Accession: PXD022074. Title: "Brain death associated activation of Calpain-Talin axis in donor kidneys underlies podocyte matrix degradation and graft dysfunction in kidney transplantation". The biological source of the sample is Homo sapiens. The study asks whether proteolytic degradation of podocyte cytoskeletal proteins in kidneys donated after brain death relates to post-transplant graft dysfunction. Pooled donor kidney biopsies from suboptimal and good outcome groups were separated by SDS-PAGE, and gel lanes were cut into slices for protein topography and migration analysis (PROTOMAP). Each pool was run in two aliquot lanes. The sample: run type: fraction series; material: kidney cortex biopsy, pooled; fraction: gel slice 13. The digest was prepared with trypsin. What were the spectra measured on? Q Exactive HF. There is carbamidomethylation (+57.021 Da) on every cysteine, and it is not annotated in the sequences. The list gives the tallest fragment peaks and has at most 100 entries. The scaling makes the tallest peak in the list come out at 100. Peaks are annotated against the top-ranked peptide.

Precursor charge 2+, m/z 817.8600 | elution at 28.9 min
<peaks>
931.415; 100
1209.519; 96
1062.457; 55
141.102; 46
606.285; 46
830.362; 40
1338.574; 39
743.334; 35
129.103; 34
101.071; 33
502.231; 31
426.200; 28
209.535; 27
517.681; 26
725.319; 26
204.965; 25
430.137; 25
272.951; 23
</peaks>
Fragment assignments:
606.29 y6
743.33 y7
830.36 y8
931.42 y9
1062.46 y10
1209.52 y11
1338.57 y12
426.20 b4
502.23 y5-NH3
725.32 y7-H2O
141.10 a2
101.07 imm. Q
Hits:
1. APQEFMTSHSEAGSR (fairly high, 90%)
Chemical formula: C67H103N21O25S
Precursor mass error: -6.1 ppm
Bond coverage: 7 of 14
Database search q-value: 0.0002
Species: Homo sapiens
Precursor neutral mass: 1633.705 Da
Order taken from the database: A1-Q3, S10-R15